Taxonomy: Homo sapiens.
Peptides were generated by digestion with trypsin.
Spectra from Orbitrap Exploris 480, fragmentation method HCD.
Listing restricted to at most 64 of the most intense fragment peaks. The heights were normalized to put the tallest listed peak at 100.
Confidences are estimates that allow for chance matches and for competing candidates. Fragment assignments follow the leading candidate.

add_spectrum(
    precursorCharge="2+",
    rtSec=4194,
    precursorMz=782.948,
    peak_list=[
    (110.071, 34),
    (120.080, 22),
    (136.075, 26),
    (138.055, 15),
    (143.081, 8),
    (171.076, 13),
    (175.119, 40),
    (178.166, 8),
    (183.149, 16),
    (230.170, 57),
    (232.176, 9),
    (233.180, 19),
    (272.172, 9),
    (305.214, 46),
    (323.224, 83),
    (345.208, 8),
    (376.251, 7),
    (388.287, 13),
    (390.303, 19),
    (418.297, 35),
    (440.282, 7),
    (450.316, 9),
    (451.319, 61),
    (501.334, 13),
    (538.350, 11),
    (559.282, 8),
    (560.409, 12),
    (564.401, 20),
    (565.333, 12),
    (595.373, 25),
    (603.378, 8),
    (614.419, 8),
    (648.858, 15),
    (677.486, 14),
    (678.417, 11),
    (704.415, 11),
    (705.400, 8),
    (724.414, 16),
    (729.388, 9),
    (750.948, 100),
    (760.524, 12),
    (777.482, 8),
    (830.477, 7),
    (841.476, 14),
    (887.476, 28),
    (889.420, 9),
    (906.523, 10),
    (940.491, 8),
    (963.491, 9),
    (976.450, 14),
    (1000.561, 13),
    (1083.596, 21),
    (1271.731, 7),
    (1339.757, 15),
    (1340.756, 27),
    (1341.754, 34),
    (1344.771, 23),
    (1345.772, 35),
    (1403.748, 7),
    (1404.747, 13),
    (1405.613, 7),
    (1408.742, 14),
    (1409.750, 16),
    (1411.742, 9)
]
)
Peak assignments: 136.075 is imm Y | 305.214 is tag ion | 390.303 is a1 | 418.297 is b1 | 451.319 is y1 | 501.334 is b2-CH4SO | 538.350 is y2 | 565.333 is b2 | 595.373 is y3 | 614.419 is b3-CH4SO | 678.417 is b3 | 724.414 is y4 | 750.948 is precursor-CH4SO++ | 777.482 is b4-CH4SO | 841.476 is b4 | 887.476 is y5 | 906.523 is b5-CH4SO | 1000.561 is y6 | 1083.596 is y7-CH4SO
Candidates:
1) [TMTpro]-LM[Oxidation]IYEGSK[TMTpro] - 0.99
Mods: a TMTpro tag on the N-terminus, oxidation on M2 and a TMTpro tag on K8
Matched intensity: 39%
Backbone bonds with an ion: 7 of 7
Species: Homo sapiens
Measured neutral mass: 1563.881 Da